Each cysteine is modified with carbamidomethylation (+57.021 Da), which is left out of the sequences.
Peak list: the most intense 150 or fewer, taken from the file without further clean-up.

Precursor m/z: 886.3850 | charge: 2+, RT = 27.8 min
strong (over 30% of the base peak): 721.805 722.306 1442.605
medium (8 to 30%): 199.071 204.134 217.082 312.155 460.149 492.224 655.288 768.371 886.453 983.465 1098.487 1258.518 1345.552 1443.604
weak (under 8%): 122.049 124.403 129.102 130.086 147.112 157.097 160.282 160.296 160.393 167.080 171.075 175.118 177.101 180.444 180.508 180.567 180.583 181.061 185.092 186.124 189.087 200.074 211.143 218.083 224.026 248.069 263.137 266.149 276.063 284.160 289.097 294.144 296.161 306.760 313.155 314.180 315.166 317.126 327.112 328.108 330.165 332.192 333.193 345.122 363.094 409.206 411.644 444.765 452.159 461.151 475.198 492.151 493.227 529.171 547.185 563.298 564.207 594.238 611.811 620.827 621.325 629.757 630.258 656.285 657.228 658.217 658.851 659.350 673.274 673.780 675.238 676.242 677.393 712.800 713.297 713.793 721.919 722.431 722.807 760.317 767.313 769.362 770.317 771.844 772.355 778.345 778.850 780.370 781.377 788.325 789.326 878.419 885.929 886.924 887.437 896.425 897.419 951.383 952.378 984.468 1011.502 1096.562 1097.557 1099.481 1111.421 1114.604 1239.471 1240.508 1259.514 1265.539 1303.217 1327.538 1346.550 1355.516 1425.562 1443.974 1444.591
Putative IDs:
1) ESIPSCDSQIYCQGK, 99%
Modifications: only the fixed ones
Molecular formula: C72H114N20O28S2
Precursor error: +0.1 ppm
Share of listed intensity explained: 81%
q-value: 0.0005
Source protein: Trehalase (PSYICH_LOCUS11942, A0A9P0D8G7)
Protein's organism: Psylliodes chrysocephalus
Measured neutral mass: 1770.755 Da
Peptide ends: one end was not made by the enzyme
What each peak is:
129.10 → y1-H2O
130.09 → y1-NH3
147.11 → y1
157.10 → PS-CO internal
167.08 → PS-H2O internal
185.09 → PS internal
186.12 → y2-H2O
189.09 → a2
199.07 → b2-H2O
200.07 → b2-H2O M+1
204.13 → y2
211.14 → IP internal
217.08 → b2
218.08 → b2 M+1
248.07 → SC internal
276.06 → CD internal
289.10 → CQ internal
312.16 → b3-H2O
313.16 → b3-H2O M+1
314.18 → y3-H2O
315.17 → y3-NH3
327.11 → PSC-H2O internal
330.17 → b3
332.19 → y3
333.19 → y3 M+1
345.12 → PSC internal
363.09 → SCD internal
409.21 → b4-H2O
452.16 → YCQ internal
460.15 → PSCD internal
461.15 → PSCD internal M+1
475.20 → y4-NH3
492.22 → y4
493.23 → y4 M+1
547.19 → PSCDS internal
629.76 → y10++
630.26 → y10++ M+1
655.29 → y5
656.29 → y5 M+1
673.27 → y11++
673.78 → y11++ M+1
675.24 → PSCDSQ internal
676.24 → PSCDSQ internal M+1
712.80 → y12-H2O++
713.30 → y12-H2O++ M+1
713.79 → y12-H2O++ M+2
721.81 → y12++
722.31 → y12++ M+1
722.81 → y12++ M+2
768.37 → y6
778.35 → y13++
778.85 → y13++ M+1
896.43 → y7
983.47 → y8
984.47 → y8 M+1
1098.49 → y9
1099.48 → y9 M+1
1240.51 → y10-H2O
1258.52 → y10
1259.51 → y10 M+1
1327.54 → y11-H2O
1345.55 → y11
1346.55 → y11 M+1
1442.61 → y12
1443.60 → y12 M+1

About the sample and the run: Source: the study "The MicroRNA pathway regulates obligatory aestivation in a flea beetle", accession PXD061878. The biological material was derived from Psylliodes chrysocephalus. Experimental condition: material: whole body, adult females (pool of 4). Cleavage enzyme: trypsin. Fragmentation by HCD; spectra measured on Q Exactive.